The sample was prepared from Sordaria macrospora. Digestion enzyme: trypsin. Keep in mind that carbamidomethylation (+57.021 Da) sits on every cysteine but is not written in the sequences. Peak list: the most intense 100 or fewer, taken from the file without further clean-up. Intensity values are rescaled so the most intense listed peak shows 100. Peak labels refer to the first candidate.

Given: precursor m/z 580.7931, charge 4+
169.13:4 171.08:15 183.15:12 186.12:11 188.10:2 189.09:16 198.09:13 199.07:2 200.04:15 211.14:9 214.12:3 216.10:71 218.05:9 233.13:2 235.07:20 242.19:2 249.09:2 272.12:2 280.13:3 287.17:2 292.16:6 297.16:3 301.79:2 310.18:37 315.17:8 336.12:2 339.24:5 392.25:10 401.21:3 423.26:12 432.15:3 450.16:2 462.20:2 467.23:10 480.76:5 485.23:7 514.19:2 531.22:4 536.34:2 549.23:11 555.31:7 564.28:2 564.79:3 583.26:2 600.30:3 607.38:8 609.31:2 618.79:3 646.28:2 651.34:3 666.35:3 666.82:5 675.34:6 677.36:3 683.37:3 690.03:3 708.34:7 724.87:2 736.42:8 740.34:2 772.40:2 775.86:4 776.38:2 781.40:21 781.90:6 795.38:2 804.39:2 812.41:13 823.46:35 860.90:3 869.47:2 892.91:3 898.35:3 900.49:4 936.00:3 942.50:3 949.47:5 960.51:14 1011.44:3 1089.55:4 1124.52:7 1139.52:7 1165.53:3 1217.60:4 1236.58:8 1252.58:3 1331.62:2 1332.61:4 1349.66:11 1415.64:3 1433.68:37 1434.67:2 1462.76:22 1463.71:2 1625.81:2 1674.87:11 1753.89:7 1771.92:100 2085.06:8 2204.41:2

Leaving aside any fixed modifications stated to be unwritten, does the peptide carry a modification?
Yes. Reportable: oxidation on M2.

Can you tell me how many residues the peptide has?
The peptide is 20 residues long.

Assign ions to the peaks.
y2 310.18; y3 423.26; y4 536.34; y5 607.38; y6 736.42; y7 823.46; y8 960.51; y8++ 480.76; y9 1089.55; y10 1217.60; y10++ 609.31; y11++ 666.82; y12 1433.68; y13++ 781.40; y14 1674.87; y15 1771.92; y16++ 936.00; b2 235.07; b3 336.12; b4 450.16; b5 549.23; b6 646.28; b16++ 892.91; b17++ 949.47; y2-H2O 292.16; y8-H2O 942.50; y10-H2O++ 600.30; y12-H2O++ 708.34; y13-H2O++ 772.40; y15-H2O 1753.89; b2-CH4SO 171.08; b3-CH4SO 272.12; b4-H2O 432.15; b5-CH4SO 485.23; b5-H2O 531.22; b8-H2O 869.47; b13-H2O++ 740.34; prec-CH4SO++++ 564.79; internal-PL-CO 183.15; internal-NV-CO 186.12; internal-TN-CO 188.10; internal-TN-H2O 198.09; internal-PL 211.14; internal-NV 214.12; internal-TN 216.10; internal-LK 242.19; internal-M(+15.99)T 249.09; internal-TNV-H2O 297.16; internal-TNV 315.17; internal-PLK 339.24; internal-M(+15.99)TNV 462.20; internal-PLKTD 555.31; internal-PLKTDQ 683.37; y13++ isotope 781.90

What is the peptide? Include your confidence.
1) SM(+15.99)TNVPLKTDQEHSEALLYK 99%